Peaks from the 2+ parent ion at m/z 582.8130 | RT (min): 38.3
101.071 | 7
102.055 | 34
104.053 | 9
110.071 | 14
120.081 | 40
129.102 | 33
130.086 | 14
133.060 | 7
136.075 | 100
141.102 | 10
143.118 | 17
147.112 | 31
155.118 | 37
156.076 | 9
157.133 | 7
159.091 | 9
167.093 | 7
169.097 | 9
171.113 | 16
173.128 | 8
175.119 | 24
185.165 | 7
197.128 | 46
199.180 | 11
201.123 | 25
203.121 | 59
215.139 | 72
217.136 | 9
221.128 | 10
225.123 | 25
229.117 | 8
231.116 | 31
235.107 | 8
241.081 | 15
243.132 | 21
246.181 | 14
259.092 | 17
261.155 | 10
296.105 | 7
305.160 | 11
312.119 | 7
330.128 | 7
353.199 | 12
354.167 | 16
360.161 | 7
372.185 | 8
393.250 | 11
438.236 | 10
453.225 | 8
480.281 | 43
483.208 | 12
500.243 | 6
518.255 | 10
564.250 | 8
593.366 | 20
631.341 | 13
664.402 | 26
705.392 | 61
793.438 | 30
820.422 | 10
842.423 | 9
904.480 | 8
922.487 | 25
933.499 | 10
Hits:
- ELEEAISFVK (confidence 99%)
Mods: none
Monoisotopic mass: 1163.6074 Da
Precursor error: +3.5 ppm
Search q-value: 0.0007
Fragment matches:
y(1): 147.112
y(2): 246.181
y(3): 393.250
y(4): 480.281
y(5): 593.366
y(6): 664.402
y(7): 793.438
y(8): 922.487
b(2): 243.132
y(1)-H2O: 129.102
y(1)-NH3: 130.086
y(8)-H2O: 904.480
b(2)-H2O: 225.123
b(3)-H2O: 354.167
b(4)-H2O: 483.208
a(1): 102.055
a(2): 215.139
int(EEA-H2O): 312.119
int(EEA): 330.128
imm F: 120.081

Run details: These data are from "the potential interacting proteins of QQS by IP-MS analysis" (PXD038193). This sample is of Arabidopsis thaliana origin. Sample details: material: anthers; time: flower stage 12-15; genotype: QQS overexpression (35S:QQS-GFP); extract: anti-GFP immunoprecipitation. The peptides result from digestion with trypsin. Run on LTQ, fragmented with HCD.